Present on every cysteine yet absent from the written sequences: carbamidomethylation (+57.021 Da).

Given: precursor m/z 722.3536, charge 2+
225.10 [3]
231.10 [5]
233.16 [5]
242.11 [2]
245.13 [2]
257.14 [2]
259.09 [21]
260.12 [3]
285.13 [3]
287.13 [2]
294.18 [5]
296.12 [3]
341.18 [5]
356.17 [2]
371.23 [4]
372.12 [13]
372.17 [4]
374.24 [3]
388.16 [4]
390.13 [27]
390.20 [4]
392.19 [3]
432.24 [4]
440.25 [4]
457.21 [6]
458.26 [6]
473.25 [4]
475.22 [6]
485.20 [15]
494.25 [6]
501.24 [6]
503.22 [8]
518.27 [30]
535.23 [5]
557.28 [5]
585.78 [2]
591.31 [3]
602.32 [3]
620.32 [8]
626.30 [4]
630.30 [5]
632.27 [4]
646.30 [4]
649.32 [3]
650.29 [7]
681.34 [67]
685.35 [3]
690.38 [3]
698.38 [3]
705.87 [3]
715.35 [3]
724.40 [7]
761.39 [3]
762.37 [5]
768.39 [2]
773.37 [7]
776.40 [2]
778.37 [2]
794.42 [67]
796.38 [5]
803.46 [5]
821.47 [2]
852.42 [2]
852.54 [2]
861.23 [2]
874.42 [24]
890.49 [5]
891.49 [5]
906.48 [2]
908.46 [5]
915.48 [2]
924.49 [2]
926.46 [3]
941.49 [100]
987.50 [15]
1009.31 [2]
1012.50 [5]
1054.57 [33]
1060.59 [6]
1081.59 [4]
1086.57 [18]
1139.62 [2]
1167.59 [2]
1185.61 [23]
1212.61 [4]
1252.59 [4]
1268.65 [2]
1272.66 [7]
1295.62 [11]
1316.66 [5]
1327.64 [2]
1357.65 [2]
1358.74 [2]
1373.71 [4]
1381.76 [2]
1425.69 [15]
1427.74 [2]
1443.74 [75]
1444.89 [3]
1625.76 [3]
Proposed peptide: EEMLFIYSHFK
Est. probability: 0.99
Other candidates: -
Chemical formula: C69H98N14O18S | Mass error: +1.5 ppm | Backbone bonds with an ion: 7 of 10 | Source protein: Acyl-CoA-binding protein (Dbi, P31786) | Protein positions: 23-33 | Order not fixed by the main ion series: S8-H9, F10-K11
Peak identities:
- y2, 294.18
- y4, 518.27
- y5, 681.34
- y6, 794.42
- y7, 941.49
- y8, 1054.57
- y9, 1185.61
- b2, 259.09
- b3, 390.13
- b4, 503.22
- y6-18, 776.40
- y10-17^2+, 649.32
- b3-18, 372.12
- b4-18, 485.20
- b5-18, 632.27
- a2, 231.10
- a4, 475.22
- int. ML, 245.13
- int. YSH, 388.16
- int. YSHF, 535.23

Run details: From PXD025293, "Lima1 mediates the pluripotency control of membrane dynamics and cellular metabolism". Organism of origin: Mus musculus. Recorded for this sample: treatment: proximity-dependent biotinylation of Lima1 interactors; extract: anti-biotin antibody enrichment of biotinylated peptides. Protease for the digest: trypsin. The data come from timsTOF Pro. Multiply charged fragments may be listed at their singly charged m/z, since the data were charge-deconvoluted.